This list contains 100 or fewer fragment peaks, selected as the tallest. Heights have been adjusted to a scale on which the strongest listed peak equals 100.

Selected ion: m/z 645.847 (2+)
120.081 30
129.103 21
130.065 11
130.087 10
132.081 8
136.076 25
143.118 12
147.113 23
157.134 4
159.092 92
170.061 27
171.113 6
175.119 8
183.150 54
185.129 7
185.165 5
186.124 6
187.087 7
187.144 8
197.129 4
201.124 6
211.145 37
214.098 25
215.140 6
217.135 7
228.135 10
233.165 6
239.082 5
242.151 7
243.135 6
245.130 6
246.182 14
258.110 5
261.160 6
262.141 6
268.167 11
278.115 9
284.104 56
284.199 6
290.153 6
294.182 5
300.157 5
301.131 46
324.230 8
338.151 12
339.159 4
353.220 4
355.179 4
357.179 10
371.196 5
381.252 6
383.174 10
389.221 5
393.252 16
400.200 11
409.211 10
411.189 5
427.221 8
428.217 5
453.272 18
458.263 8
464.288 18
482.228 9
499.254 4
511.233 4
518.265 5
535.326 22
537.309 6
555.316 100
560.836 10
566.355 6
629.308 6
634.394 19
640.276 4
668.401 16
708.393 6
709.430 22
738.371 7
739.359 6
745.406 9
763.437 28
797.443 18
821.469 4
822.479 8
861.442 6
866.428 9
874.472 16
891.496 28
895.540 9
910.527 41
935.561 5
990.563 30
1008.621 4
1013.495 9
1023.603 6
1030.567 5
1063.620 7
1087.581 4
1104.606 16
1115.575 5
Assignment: WNVQEVAAFVK
Reliability: 99%
Calculated monoisotopic mass: 1289.6768 Da
Bond coverage: 10 of 10
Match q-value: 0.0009
Stretches of unproven order: none
Peak identities: 120.08 immonium F; 129.10 y1-H2O; 130.09 y1-NH3; 147.11 y1; 159.09 immonium W; 242.15 internal VAA; 246.18 y2; 268.17 y5 2+; 284.10 b2-NH3; 290.15 internal AAF; 300.16 internal EVA; 301.13 b2; 357.18 internal VQE; 371.20 internal EVAA; 383.17 b3-NH3; 389.22 internal VAAF; 393.25 y3; 400.20 b3; 428.22 internal QEVA; 464.29 y4; 511.23 b4-NH3; 535.33 y5; 634.39 y6; 640.28 b5-NH3; 763.44 y7; 874.47 y8-NH3; 891.50 y8; 990.56 y9; 1087.58 y10-NH3; 1104.61 y10

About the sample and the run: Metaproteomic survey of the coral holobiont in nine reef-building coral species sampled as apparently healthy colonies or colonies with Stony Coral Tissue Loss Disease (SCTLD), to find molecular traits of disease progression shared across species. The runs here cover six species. Conditions of this sample: organism: Pseudodiploria strigosa; material: coral nubbin (tissue with skeleton). Cleavage enzyme: trypsin. Run on Orbitrap Fusion Lumos.